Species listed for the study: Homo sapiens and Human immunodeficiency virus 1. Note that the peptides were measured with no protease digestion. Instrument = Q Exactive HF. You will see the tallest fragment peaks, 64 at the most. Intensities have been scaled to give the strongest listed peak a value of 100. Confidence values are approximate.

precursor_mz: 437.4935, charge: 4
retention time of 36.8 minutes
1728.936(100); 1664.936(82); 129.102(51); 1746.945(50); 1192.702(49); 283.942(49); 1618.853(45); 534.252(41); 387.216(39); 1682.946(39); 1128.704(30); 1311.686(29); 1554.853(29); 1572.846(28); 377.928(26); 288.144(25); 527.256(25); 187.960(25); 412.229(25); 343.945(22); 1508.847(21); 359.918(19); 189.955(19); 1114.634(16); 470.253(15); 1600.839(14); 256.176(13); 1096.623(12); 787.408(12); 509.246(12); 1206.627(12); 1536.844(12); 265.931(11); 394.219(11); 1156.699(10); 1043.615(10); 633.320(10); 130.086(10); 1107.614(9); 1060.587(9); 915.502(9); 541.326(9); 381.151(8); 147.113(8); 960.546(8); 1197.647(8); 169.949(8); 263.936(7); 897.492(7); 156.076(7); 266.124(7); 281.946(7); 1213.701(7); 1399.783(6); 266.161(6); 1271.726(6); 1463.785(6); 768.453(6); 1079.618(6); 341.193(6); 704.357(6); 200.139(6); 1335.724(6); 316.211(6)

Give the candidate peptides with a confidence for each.
RVMM(ox)VAKKFLDAGHK - 0.98

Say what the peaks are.
147.113 [y1] | 341.193 [y3] | 412.229 [y4] | 527.256 [y5] | 787.408 [y7] | 915.502 [y8] | 1114.634 [y10] | 1213.701 [y11] | 256.176 [b2] | 387.216 [b3] | 534.252 [b4] | 633.320 [b5] | 704.357 [b6] | 960.546 [b8] | 1107.614 [b9] | 1335.724 [b11] | 1463.785 [b13] | 1600.839 [b14] | 129.102 [y1-H2O] | 130.086 [y1-NH3] | 266.161 [y2-H2O] | 394.219 [y4-H2O] | 509.246 [y5-H2O] | 897.492 [y8-H2O] | 1096.623 [y10-H2O] | 1572.846 [y14-H2O] | 470.253 [b4-CH4SO] | 768.453 [b7-CH4SO] | 1043.615 [b9-CH4SO] | 1156.699 [b10-CH4SO] | 1271.726 [b11-CH4SO] | 1399.783 [b13-CH4SO] | 1536.844 [b14-CH4SO] | 1079.618 [a9] | 1746.945 [parent] | 266.124 [AGH internal] | 381.151 [DAGH internal]

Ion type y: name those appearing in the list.
y1, y3, y4, y5, y7, y8, y10 and y11.

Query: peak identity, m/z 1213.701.
The peak at m/z 1213.701 is assigned to y11, which represents the last 11 residues (VAKKFLDAGHK), charge 1+.

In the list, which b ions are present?
b2, b3, b4, b5, b6, b8, b9, b11, b13 and b14.